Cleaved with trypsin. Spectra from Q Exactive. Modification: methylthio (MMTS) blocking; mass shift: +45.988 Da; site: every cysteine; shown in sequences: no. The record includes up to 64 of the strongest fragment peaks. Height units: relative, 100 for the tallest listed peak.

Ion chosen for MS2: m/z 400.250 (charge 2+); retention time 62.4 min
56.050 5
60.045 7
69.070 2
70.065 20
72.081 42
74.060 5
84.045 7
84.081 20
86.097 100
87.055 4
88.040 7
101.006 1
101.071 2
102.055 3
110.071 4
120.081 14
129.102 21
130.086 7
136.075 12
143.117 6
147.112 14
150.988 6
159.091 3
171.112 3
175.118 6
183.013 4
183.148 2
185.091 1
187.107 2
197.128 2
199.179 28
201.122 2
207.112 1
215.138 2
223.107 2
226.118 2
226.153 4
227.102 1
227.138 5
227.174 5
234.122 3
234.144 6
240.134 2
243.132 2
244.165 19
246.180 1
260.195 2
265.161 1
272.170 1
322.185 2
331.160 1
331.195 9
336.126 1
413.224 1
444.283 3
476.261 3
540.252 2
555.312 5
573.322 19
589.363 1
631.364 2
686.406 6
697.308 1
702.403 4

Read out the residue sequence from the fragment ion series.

In neutral form, the 2+ precursor at m/z 400.250 has a mass of 798.485 Da.

Starting from water plus a proton (19.018), the y series reads from the C-terminus:
y1 147.112: +128.094 = K
y2 244.165: +97.053 = P
y3 331.195: +87.030 = S
y4 444.283: +113.088 = L/I
y5 573.322: +129.039 = E
y6 686.406: +113.084 = L/I
Last y -> MH+ (whole peptide): 113.09 = L/I

The matched peptide is LIEISPK, calculated mass 798.485 Da. These steps cannot tell L from I.

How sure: 99%
Peaks accounted for:
imm L/I 86.097
a2 199.179
y1-H2O 129.102
imm K-NH3 84.081
imm P 70.065
y2 244.165
y5 573.322
y1 147.112
y3 331.195
y1-NH3 130.086
imm E-H2O 84.045
imm S 60.045
y6 686.406
b2 227.174
y5-H2O 555.312
y2-NH3 227.138
y2-H2O 226.153
imm E 102.055
y4 444.283
int IS 201.122
int IE 243.132
int IE-CO 215.138
int SP 185.091